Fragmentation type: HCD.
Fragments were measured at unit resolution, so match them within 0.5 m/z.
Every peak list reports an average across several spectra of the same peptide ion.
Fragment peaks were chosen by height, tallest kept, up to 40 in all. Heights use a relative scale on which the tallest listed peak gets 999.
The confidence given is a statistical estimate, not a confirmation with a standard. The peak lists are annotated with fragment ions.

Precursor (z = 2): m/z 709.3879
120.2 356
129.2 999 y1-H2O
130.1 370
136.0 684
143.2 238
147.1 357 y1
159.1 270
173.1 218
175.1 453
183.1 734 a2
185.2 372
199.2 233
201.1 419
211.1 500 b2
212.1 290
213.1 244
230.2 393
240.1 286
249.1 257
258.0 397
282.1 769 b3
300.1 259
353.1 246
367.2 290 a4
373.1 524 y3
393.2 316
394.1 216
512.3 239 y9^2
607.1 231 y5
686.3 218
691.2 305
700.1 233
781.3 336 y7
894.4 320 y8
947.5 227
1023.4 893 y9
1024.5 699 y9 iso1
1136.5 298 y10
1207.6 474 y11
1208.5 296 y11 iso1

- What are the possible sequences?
  - PLAIELSSPHPEK (99%)

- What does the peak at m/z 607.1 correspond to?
  The peak at m/z 607.1 comes from y5, that is, the last 5 residues (PHPEK), charge 1+.

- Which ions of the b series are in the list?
  b2 and b3.

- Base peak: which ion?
  The signal at m/z 129.2 is annotated y1-H2O: the last residue (K), charge 1+ after loss of water.